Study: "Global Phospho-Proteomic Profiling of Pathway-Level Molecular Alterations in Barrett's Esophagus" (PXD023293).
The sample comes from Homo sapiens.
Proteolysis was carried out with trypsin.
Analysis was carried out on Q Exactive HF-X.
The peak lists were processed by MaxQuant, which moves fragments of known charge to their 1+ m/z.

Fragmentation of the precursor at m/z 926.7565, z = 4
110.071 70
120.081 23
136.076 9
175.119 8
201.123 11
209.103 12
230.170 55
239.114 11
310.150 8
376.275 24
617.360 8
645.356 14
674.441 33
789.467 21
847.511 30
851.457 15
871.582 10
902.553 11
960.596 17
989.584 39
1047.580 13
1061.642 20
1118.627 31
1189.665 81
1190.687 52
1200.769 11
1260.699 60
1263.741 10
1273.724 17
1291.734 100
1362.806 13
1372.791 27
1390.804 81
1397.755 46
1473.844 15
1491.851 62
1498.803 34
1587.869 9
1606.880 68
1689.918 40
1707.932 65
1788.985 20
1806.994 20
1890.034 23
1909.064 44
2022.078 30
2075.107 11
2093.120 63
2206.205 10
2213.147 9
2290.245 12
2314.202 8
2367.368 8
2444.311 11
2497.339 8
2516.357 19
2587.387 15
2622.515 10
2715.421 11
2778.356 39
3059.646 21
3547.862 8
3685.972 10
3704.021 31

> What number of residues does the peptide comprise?
Residue count: 28.

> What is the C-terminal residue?
Glutamine, Q.

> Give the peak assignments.
674.441: y4; 789.467: y5; 902.553: y6; 989.584: y7; 1118.627: y8; 1189.665: y9; 1260.699: y10; 1397.755: y11; 1498.803: y12; 2213.147: y19; 2314.202: y20; 847.511: b3; 960.596: b4; 1061.642: b5; 1190.687: b6; 1291.734: b7; 1390.804: b8; 1491.851: b9; 1606.880: b10; 1707.932: b11; 1806.994: b12; 2022.078: b14; 2093.120: b15; 2206.205: b16; 2444.311: b18; 2715.421: b21; 1273.724: b7-H2O; 1372.791: b8-H2O; 1473.844: b9-H2O; 1689.918: b11-H2O; 1788.985: b12-H2O; 1890.034: b13-H2O; 2075.107: b15-H2O; 2290.245: b17-NH3; 2497.339: b19-H2O; 1263.741: a7; 1362.806: a8; 3704.021: precursor; 201.123: int. TV; 209.103: int. HA; 239.114: int. TH; 310.150: int. THA; 110.071: immonium H; 230.170: tag ion

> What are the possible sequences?
(tmt)-MK(tmt)EITETVTN(deam)TVTNAITHAAESLDK(tmt)LGQ 95%

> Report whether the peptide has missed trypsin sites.
2, located after K2 and K25.

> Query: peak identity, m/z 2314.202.
You are looking at y20 at m/z 2314.202, which corresponds to the last 20 residues (TNTVTNAITHAAESLDKLGQ), charge 1+.

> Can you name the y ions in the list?
y4, y5, y6, y7, y8, y9, y10, y11, y12, y19 and y20.